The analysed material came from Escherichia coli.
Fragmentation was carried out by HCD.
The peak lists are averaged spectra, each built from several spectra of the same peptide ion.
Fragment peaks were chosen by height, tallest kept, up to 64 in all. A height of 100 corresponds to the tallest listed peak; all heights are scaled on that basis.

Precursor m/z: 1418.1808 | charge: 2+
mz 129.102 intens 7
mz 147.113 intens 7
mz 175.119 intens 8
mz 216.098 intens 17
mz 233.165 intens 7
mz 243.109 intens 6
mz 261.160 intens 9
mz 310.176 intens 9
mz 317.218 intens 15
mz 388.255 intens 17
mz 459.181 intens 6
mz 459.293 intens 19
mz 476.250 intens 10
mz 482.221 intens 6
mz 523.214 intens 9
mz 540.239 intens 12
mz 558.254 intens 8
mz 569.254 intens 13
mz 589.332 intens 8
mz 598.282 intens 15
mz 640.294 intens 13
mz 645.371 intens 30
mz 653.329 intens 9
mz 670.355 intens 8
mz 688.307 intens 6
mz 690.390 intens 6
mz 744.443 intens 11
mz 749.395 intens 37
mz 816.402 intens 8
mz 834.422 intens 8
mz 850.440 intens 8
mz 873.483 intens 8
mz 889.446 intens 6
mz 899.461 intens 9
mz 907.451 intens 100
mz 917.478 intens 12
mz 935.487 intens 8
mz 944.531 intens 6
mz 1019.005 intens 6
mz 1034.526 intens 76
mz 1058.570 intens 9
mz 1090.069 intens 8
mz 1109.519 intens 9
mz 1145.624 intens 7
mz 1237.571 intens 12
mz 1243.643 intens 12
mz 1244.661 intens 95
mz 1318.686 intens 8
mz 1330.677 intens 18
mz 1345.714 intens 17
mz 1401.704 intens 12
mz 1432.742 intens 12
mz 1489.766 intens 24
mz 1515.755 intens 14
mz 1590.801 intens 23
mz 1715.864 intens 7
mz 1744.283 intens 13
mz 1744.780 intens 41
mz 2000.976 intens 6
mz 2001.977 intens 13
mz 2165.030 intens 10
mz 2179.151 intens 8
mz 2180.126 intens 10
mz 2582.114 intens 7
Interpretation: TNDQVIYGNN[+0.9840]SLNASGQNAEVWAAGLK
Assignment confidence: 0.60
Not ruled out: TNDQVIYGN[+0.9840]NSLNASGQNAEVWAAGLK (0.35)
Same sequence; the site is what is uncertain.
Matched peaks (top candidate): 129.102 y1-H2O; 147.113 y1; 216.098 b2; 243.109 int(QN); 317.218 y3; 388.255 y4; 459.181 b4; 459.293 y5; 540.239 b5-H2O; 558.254 b5; 645.371 y6; 653.329 b6-H2O; 744.443 y7; 873.483 y8; 907.451 y18-NH3 2+; 944.531 y9; 1058.570 y10; 1243.643 y12; 1330.677 y13; 1401.704 y14; 1515.755 y15; 1715.864 y17; 2001.977 y20; 2165.030 y21